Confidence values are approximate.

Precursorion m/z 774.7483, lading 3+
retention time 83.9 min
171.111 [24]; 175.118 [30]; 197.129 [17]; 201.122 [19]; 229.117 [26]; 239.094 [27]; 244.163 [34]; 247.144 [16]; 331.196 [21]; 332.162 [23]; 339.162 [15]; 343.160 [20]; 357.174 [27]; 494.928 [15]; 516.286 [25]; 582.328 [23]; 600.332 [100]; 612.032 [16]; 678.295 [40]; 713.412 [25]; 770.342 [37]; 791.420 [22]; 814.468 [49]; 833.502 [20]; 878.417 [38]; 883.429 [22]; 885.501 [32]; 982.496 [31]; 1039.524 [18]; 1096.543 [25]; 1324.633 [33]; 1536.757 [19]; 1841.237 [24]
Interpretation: TGEPTHFIVGGLDLATLPTASPK
Match confidence: very high, 99%
Other candidates: none
Mods: none
Formula: C105H168N26O33
Error: -1.6 ppm
Backbone bonds with an ion: 12 of 22
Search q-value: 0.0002
Protein: Uncharacterized protein (NITMOv2_4145, A0A0K2GIT5)
Location: 341-363
Observed mass: 2321.223 Da
Order not fixed by the main ion series: T1-F7, L12-D13, P18-A20, P22-K23
Peaks accounted for: 244.163 y2 +PK, 331.196 y3 +S, 600.332 y6 +PTA, 713.412 y7 +L, 814.468 y8 +T, 885.501 y9 +A, 770.342 b7, 883.429 b8 +I, 982.496 b9 +V, 1039.524 b10 +G, 1096.543 b11 +G, 1324.633 b13 +LD, 582.328 y6-H2O, 171.111 int. GL, 201.122 int. LD-CO, 229.117 int. LD, 343.160 int. GGLD, 357.174 int. PTAS

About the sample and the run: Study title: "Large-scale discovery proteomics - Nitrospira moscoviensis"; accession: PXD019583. Sample from Nitrospira moscoviensis. Experimental condition: run type: fraction series; strain: M-1; genome: NZ_CP011801.1; material: cells; medium: NOB mineral salts medium with nitrite; setting: membrane bioreactor, steady state; extract: soluble protein fraction, high pH reversed-phase fractionated; fraction: high pH fraction 7. The peptides come from proteins digested with trypsin. Mass spectrometer: Q Exactive.